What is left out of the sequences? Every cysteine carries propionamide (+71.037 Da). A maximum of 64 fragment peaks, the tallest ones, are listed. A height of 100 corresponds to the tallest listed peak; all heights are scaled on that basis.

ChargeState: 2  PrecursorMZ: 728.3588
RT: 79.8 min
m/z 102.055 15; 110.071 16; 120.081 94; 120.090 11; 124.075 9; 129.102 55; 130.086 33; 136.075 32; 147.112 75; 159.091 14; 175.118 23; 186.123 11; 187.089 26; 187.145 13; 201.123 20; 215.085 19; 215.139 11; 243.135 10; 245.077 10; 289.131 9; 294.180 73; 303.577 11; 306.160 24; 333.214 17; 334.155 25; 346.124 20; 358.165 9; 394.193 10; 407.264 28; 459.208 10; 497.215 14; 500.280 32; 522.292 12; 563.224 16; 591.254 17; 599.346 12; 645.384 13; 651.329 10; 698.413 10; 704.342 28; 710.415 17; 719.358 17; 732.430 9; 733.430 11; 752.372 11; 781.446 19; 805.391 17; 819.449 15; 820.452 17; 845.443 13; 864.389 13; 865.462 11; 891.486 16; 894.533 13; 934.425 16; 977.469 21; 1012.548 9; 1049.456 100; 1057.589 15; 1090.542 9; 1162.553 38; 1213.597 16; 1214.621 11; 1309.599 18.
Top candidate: M(ox)LS(-h2o)NFLTEDLFK (confidence 50%) or none of these (confidence 50%)
Peak annotations: 102.055 [imm E], 120.081 [imm F], 129.102 [y(1)-H2O], 130.086 [y(1)-NH3], 147.112 [y(1)], 187.145 [LT-CO internal], 215.139 [LT internal], 245.077 [ED internal], 294.180 [y(2)], 346.124 [TED internal], 407.264 [y(3)], 459.208 [LTED internal], 522.292 [y(4)], 591.254 [b(5)], 651.329 [y(5)], 704.342 [b(6)], 719.358 [precursor-H2O^2], 752.372 [y(6)], 805.391 [b(7)], 865.462 [y(7)], 934.425 [b(8)], 1012.548 [y(8)], 1049.456 [b(9)], 1162.553 [b(10)], 1309.599 [b(11)]

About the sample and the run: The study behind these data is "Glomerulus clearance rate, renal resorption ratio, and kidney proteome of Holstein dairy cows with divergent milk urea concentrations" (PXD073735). Sample: Bos taurus. Proteins were subjected to digestion with trypsin. Instrument of acquisition: Q Exactive HF.